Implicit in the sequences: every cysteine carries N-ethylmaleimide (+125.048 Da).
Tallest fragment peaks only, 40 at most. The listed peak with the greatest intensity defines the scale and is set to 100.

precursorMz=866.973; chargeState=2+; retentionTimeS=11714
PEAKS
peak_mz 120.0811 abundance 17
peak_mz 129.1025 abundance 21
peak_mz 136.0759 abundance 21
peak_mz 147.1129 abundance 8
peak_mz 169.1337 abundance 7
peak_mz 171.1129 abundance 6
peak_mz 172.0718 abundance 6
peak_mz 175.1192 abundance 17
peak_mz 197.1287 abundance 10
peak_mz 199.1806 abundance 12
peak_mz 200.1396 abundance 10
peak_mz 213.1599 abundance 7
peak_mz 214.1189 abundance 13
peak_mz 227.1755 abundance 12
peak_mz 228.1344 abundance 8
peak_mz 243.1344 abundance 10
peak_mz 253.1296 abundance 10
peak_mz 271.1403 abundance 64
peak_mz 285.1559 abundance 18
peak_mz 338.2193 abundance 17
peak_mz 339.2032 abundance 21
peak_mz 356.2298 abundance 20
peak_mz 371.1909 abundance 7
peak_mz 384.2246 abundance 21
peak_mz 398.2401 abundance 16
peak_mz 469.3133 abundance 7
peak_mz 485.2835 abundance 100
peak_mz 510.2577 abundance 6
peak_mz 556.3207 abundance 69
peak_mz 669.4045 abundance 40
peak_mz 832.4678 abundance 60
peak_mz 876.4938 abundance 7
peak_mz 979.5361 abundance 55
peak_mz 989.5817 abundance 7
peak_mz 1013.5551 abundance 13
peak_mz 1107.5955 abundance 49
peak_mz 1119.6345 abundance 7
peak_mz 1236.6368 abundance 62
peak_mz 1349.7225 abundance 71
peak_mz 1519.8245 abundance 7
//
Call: VNGILEQFYLAPNVR (prob. 99%)
Mods: none
Explained intensity: 84%
Bond coverage: 11 of 14
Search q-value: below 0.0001
Source protein: rRNA biogenesis protein RRP5 (Rrp5, Q9VC94)
Protein positions: 471-485
Taxon: Drosophila melanogaster
Precursor neutral mass: 1731.931 Da
Order taken from the database: V1-N2, P12-V14
Marked peaks:
- 175.1192: y1
- 485.2835: y4
- 556.3207: y5
- 669.4045: y6
- 832.4678: y7
- 979.5361: y8
- 1107.5955: y9
- 1236.6368: y10
- 1349.7225: y11
- 1519.8245: y13
- 214.1189: b2
- 271.1403: b3
- 384.2246: b4
- 253.1296: b3-18
- 356.2298: a4
- 171.1129: GI internal
- 172.0718: NG internal
- 199.1806: IL-28 internal
- 227.1755: IL internal
- 243.1344: LE internal
- 285.1559: NGI internal
- 371.1909: LEQ internal
- 398.2401: NGIL internal
- 120.0811: imm. F
- 136.0759: imm. Y

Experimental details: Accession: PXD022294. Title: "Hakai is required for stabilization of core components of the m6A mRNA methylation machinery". The analysed material came from Drosophila melanogaster. Recorded for this sample: strain: S2R+; material: cells; genotype: control knockdown (lacZ dsRNA). The proteins were cleaved with trypsin. Precursors were fragmented using HCD; instrument: Q Exactive Plus.